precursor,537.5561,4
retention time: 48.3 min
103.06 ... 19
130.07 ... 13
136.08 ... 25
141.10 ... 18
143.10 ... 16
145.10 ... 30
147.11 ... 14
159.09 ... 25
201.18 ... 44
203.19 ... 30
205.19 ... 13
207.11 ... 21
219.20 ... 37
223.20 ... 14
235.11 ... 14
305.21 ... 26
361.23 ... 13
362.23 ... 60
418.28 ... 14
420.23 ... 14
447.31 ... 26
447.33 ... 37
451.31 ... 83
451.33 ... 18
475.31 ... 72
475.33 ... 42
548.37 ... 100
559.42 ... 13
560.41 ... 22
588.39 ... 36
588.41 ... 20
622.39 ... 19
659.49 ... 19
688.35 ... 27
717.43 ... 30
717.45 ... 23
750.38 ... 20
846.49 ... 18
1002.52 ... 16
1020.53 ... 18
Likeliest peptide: (+304.21)-GLLEESSFATLFPK(+304.21) (99%)
Modified residues: an iTRAQ 8-plex tag on the N-terminus and an iTRAQ 8-plex tag on K14
Molecular formula: C86[13C]14H159N21[15N]2O28
Explained intensity: 43%
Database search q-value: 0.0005
Source protein: KRR1 small subunit processome component (KRR1, A0ABI7WUQ8)
Residues: 53-66
Precursor neutral mass: 2146.195 Da
Assigned peaks: 305.21 = tag ion, 362.23 = b_1+, 447.33 = a_2+, 451.31 = y_1+, 475.33 = b_2+, 548.37 = y_2+, 560.41 = a_3+, 588.39 = b_3+, 717.45 = b_4+, 846.49 = b_5+, 1002.52 = b_7-H2O+, 1020.53 = b_7+

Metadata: Sample origin: Felis catus. Experimental condition: time: 7 days post-infection. The enzyme used for digestion was trypsin. Measured on TripleTOF 5600.